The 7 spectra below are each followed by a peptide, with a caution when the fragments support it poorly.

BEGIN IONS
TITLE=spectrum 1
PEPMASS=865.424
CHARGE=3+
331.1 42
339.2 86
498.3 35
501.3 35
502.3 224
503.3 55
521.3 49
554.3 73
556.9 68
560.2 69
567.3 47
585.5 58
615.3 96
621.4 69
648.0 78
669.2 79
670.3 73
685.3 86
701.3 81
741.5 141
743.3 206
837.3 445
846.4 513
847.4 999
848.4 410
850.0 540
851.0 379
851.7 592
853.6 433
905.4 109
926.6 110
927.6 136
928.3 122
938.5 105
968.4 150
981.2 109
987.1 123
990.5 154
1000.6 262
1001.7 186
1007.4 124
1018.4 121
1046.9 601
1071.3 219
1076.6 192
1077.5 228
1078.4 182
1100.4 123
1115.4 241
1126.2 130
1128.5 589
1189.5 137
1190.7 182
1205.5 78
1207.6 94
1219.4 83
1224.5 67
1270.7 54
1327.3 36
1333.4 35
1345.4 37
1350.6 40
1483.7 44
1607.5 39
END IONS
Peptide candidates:
* GVDLDQLLDMSYEQLMQLYSAR(+6.02), probability 0.90
Explained peaks: 339.2 is y(3)+; 502.3 is y(4)+; 615.3 is y(5)+; 743.3 is y(6)+; 1115.4 is y(9)+; 927.6 is y(15)++; 1219.4 is y(20)++; 741.5 is b(7)+; 1100.4 is b(10)+; 1350.6 is b(12)+; 1607.5 is b(14)+; 926.6 is b(16)++; 990.5 is b(17)++; 1046.9 is b(18)++; 1128.5 is b(19)++; 1207.6 is b(21)++; 837.3 is b(8)-NH3+; 585.5 is b(11)-H2O++; 851.7 is b(15)-H2O++; 503.3 is y(4)+ isotope

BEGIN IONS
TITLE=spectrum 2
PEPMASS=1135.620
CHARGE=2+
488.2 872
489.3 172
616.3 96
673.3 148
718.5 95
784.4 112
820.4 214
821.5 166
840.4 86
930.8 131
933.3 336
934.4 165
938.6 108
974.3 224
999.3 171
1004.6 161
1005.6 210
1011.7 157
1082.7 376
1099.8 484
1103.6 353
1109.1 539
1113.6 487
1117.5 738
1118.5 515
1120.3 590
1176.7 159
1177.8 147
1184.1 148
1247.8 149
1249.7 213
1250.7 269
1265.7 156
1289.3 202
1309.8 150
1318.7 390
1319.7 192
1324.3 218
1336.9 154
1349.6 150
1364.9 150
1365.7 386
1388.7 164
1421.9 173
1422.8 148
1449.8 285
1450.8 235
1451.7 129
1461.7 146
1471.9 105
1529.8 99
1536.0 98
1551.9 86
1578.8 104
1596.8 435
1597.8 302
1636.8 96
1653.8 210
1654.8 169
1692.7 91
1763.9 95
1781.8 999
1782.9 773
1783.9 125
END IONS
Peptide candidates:
* GWFYTLLVLATALFGQPPFK with an M+1 precursor, probability 0.90
Explained peaks: 488.2 is y(4)+; 616.3 is y(5)+; 673.3 is y(6)+; 820.4 is y(7)+; 933.3 is y(8)+; 1004.6 is y(9)+; 1388.7 is y(13)+; 1265.7 is b(11)+; 1449.8 is b(13)+; 1596.8 is b(14)+; 1653.8 is b(15)+; 1781.8 is b(16)+; 1318.7 is b(12)-H2O+; 1578.8 is b(14)-H2O+; 1763.9 is b(16)-H2O+; 489.3 is y(4)+ isotope; 934.4 is y(8)+ isotope; 1319.7 is b(12)-H2O+ isotope; 1450.8 is b(13)+ isotope; 1597.8 is b(14)+ isotope; 1654.8 is b(15)+ isotope; 1782.9 is b(16)+ isotope

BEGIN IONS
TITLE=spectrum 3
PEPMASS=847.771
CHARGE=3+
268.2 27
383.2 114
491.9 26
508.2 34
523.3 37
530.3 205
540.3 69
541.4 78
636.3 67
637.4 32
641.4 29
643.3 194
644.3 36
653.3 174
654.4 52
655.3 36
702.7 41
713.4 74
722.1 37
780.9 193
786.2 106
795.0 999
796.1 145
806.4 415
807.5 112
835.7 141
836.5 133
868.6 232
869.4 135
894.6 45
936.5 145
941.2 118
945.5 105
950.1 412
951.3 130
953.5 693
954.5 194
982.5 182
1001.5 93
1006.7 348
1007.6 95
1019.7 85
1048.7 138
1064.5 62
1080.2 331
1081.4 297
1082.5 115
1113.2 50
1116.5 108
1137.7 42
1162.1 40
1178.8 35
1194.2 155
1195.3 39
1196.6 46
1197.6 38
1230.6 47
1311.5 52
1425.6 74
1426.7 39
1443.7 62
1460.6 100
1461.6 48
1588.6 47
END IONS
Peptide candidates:
* LANQLLTDLVDDNYFYLFDLK(+8.01), probability 0.99
Explained peaks: 268.2 is y(2)+; 383.2 is y(3)+; 530.3 is y(4)+; 643.3 is y(5)+; 806.4 is y(6)+; 953.5 is y(7)+; 1116.5 is y(8)+; 1230.6 is y(9)+; 1460.6 is y(11)+; 894.6 is y(14)++; 1001.5 is y(16)++; 540.3 is b(5)+; 653.3 is b(6)+; 982.5 is b(9)+; 541.4 is b(10)++; 1196.6 is b(11)+; 1311.5 is b(12)+; 1425.6 is b(13)+; 713.4 is b(13)++; 1588.6 is b(14)+; 795.0 is b(14)++; 868.6 is b(15)++; 950.1 is b(16)++; 1006.7 is b(17)++; 1080.2 is b(18)++; 1137.7 is b(19)++; 1194.2 is b(20)++; 1443.7 is y(11)-NH3+; 1113.2 is y(18)-H2O++; 523.3 is b(5)-NH3+; 636.3 is b(6)-NH3+; 941.2 is b(16)-H2O++; 637.4 is b(6)-NH3+ isotope; 644.3 is y(5)+ isotope; 654.4 is b(6)+ isotope; 807.5 is y(6)+ isotope; 1197.6 is b(11)+ isotope; 1426.7 is b(13)+ isotope; 1461.6 is y(11)+ isotope

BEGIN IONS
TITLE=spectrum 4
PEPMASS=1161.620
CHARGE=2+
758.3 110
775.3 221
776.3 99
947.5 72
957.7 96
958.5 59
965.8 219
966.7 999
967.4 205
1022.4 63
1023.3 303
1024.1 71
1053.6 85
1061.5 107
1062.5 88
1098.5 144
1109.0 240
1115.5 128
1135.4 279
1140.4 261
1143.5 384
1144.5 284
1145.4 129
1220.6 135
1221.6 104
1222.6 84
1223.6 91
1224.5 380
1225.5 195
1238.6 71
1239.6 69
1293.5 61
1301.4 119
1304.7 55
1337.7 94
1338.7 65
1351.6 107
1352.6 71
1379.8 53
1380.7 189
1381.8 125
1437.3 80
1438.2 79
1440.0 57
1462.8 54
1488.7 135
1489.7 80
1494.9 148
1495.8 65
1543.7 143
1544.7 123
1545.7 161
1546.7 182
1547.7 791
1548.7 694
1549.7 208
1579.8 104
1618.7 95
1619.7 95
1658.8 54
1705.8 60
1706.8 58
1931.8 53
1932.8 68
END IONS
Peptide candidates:
* YNLPESAPLIYNSFAQFLVK(+8.01), probability 0.99
Explained peaks: 947.5 is y(8)+; 1061.5 is y(9)+; 1224.5 is y(10)+; 1337.7 is y(11)+; 1547.7 is y(13)+; 1618.7 is y(14)+; 1705.8 is y(15)+; 1931.8 is y(17)+; 966.7 is y(17)++; 1023.3 is y(18)++; 775.3 is b(7)+; 1098.5 is b(10)+; 1462.8 is b(13)+; 758.3 is b(7)-NH3+; 957.7 is y(17)-H2O++ or a(9)+; 776.3 is b(7)+ isotope; 1062.5 is y(9)+ isotope; 1225.5 is y(10)+ isotope; 1338.7 is y(11)+ isotope; 1548.7 is y(13)+ isotope; 1619.7 is y(14)+ isotope; 1706.8 is y(15)+ isotope; 1932.8 is y(17)+ isotope

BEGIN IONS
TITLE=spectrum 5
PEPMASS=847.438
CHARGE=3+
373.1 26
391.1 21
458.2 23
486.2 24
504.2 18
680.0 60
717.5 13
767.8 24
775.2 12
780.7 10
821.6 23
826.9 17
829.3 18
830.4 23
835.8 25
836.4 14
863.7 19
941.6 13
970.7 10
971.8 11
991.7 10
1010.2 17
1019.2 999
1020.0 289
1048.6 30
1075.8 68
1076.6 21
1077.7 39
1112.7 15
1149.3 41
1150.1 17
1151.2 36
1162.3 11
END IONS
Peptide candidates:
* ENFIPTIVNFSAEEISDAIR(+10.01)EK(+8.01), probability 0.90
Explained peaks: 1019.2 is y(18)++; 680.0 is y(18)+++; 1075.8 is y(19)++; 1149.3 is y(20)++; 391.1 is b(3)+; 373.1 is b(3)-H2O+; 486.2 is b(4)-H2O+

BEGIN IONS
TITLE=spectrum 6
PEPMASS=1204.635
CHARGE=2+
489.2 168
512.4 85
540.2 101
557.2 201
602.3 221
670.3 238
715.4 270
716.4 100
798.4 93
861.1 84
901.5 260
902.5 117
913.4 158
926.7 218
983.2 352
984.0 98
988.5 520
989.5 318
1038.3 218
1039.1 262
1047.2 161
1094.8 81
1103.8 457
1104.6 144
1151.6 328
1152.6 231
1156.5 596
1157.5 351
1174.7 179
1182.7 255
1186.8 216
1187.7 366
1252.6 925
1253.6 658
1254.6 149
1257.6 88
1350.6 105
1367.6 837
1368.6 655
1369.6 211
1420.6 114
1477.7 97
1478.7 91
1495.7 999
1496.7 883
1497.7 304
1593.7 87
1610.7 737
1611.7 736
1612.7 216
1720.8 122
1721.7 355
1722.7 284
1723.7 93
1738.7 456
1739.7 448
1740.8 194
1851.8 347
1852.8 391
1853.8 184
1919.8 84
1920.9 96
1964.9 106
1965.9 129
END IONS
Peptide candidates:
* AMLQLLQDKDTYSWLLK(+57.02)ER, probability 0.50
* AMLQLLQDKDTYSWLLKE(+57.02)R, probability 0.25
* none of these, probability 0.25
Too few site-determining ions to place the modification firmly.
Explained peaks for the first candidate: 489.2 is y(3)+; 602.3 is y(4)+; 715.4 is y(5)+; 901.5 is y(6)+; 988.5 is y(7)+; 1151.6 is y(8)+; 1252.6 is y(9)+; 1367.6 is y(10)+; 1495.7 is y(11)+; 1610.7 is y(12)+; 1738.7 is y(13)+; 1851.8 is y(14)+; 926.7 is y(14)++; 1964.9 is y(15)+; 983.2 is y(15)++; 1047.2 is y(16)++; 1103.8 is y(17)++; 557.2 is b(5)+; 670.3 is b(6)+; 798.4 is b(7)+; 913.4 is b(8)+; 1156.5 is b(10)+; 1257.6 is b(11)+; 1420.6 is b(12)+; 1919.8 is b(16)+; 1350.6 is y(10)-NH3+; 1477.7 is y(11)-H2O+; 1593.7 is y(12)-NH3+; 1720.8 is y(13)-H2O+; 540.2 is b(5)-NH3+; 716.4 is y(5)+ isotope; 902.5 is y(6)+ isotope; 989.5 is y(7)+ isotope; 1152.6 is y(8)+ isotope; 1157.5 is b(10)+ isotope; 1253.6 is y(9)+ isotope; 1368.6 is y(10)+ isotope; 1478.7 is y(11)-H2O+ isotope; 1496.7 is y(11)+ isotope; 1611.7 is y(12)+ isotope; 1739.7 is y(13)+ isotope; 1852.8 is y(14)+ isotope; 1920.9 is b(16)+ isotope; 1965.9 is y(15)+ isotope

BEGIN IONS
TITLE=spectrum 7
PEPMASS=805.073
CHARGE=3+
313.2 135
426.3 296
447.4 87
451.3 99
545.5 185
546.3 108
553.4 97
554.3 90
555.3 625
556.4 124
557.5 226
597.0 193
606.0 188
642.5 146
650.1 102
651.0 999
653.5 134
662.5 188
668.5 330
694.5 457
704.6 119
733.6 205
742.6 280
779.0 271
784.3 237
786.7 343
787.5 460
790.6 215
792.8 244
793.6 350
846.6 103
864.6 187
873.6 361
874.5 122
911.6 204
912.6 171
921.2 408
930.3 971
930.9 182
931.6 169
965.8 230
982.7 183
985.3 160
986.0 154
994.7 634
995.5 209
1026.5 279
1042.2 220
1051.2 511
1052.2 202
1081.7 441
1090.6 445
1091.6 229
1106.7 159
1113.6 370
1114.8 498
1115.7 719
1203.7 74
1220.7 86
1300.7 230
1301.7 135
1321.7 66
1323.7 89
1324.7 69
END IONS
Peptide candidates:
* VHLTPYTVDSPIC(+57.02)DFLELQR(+10.01), probability 0.99
Explained peaks: 313.2 is y(2)+; 426.3 is y(3)+; 555.3 is y(4)+; 668.5 is y(5)+; 1090.6 is y(8)+; 1203.7 is y(9)+; 1300.7 is y(10)+; 651.0 is y(10)++; 694.5 is y(11)++; 451.3 is b(4)+; 911.6 is b(8)+; 1026.5 is b(9)+; 1113.6 is b(10)+; 557.5 is b(10)++; 606.0 is b(11)++; 1323.7 is b(12)+; 662.5 is b(12)++; 742.6 is b(13)++; 873.6 is b(15)++; 930.3 is b(16)++; 994.7 is b(17)++; 1051.2 is b(18)++; 597.0 is b(11)-H2O++; 653.5 is b(12)-H2O++; 733.6 is b(13)-H2O++; 864.6 is b(15)-H2O++; 921.2 is b(16)-H2O++; 1042.2 is b(18)-H2O++; 556.4 is y(4)+ isotope; 1091.6 is y(8)+ isotope; 1301.7 is y(10)+ isotope; 1324.7 is b(12)+ isotope

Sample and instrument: Material from Homo sapiens was analysed. Peptides were produced with trypsin as the protease. MS/MS acquired on LTQ Orbitrap Velos. MS2 resolution: low (0.5 m/z tolerance).